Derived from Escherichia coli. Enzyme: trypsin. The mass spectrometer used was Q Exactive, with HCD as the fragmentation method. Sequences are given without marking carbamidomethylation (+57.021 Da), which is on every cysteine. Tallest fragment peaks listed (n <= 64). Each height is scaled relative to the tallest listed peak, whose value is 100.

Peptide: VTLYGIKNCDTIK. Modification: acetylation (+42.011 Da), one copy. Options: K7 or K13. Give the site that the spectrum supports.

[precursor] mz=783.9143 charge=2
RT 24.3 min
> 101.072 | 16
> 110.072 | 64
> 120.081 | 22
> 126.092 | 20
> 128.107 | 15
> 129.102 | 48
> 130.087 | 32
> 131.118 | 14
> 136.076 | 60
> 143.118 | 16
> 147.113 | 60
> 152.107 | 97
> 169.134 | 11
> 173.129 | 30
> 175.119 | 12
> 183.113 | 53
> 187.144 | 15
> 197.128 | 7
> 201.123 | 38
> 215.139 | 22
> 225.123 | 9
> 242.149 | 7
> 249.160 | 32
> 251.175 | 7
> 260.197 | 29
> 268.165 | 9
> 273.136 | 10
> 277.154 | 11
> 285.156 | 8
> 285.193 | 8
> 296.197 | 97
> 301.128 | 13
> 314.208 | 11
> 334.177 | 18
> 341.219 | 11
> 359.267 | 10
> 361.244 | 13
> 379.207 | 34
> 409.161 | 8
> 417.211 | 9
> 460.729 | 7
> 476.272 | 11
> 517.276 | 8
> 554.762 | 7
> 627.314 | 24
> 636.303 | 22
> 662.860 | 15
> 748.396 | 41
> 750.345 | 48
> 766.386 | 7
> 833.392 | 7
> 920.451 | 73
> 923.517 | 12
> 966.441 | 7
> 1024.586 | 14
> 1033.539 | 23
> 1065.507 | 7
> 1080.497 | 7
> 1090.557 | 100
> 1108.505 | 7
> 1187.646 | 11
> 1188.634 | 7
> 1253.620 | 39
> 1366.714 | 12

The observation of y1+ at 147.113, y2+ at 260.197 and y6+ at 750.345 is consistent with K7 and inconsistent with K13. The modification is assigned to K7: VTLYGIK[+42.0106]NCDTIK.

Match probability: 90%
Fragment assignments:
y9+ 1090.557
b3-H2O+ 296.197
y7+ 920.451
Imm-Y 136.076
y1+ 147.113
b2-H2O+ 183.113
y1-H2O+ 129.102
y6+ 750.345
y10+ 1253.620
b2+ 201.123
int(LY-CO) 249.160
y1-NH3+ 130.087
a2+ 173.129
y2+ 260.197
y10++ 627.314
y8+ 1033.539
int(TL) 215.139
y5+ 636.303
Imm-K(ac)-NH3 126.092
int(LYG) 334.177
Imm-K(ac) 143.118
int(TL-CO) 187.144
y3+ 361.244
y11+ 1366.714
int(LY) 277.154
int(GIK[+42.0106]) 341.219
y4+ 476.272
b3+ 314.208
int(K[+42.0106]N) 285.156
y8++ 517.276
int(TL-H2O) 197.128
y7++ 460.729